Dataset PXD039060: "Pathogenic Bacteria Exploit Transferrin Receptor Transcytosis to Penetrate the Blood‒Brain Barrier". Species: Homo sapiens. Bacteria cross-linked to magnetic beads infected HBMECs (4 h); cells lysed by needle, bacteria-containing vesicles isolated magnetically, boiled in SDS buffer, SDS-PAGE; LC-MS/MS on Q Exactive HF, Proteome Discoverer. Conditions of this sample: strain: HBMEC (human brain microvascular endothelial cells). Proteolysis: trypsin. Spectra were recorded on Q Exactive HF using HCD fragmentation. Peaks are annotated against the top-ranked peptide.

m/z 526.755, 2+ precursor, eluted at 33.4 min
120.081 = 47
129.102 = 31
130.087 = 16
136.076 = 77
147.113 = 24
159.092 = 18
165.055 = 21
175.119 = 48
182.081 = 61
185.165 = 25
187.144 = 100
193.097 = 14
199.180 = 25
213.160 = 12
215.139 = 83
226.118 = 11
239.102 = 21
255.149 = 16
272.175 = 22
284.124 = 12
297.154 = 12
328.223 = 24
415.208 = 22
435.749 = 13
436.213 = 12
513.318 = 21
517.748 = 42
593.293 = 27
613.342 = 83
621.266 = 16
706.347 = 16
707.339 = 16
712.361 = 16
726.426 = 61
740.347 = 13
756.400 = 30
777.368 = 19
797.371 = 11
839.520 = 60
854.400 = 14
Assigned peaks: 182.081 y1+ +Y | 239.102 y2+ +G | 621.266 y6+ | 777.368 y7+ +R | 436.213 b8++ | 415.208 b3-NH3+ | 740.347 b6-NH3+ | 797.371 b7-NH3+ | 854.400 b8-NH3+ | 517.748 precursor-H2O++ | 120.081 immonium F | 136.076 immonium Y
Candidate: QFRPPMGGY
Assignment confidence: 98%
Could also be: none
Modified residues: none; Formula: C48H69N13O12S; Monoisotopic mass: 1051.4909 Da; Intensity explained: 29%; Bonds covered: 4 of 8; Source protein: ADP-sugar pyrophosphatase (NUDT5, Q9UKK9); Termini: one end was not made by the enzyme; Order not shown by the fragments: Q1-F2, P4-G7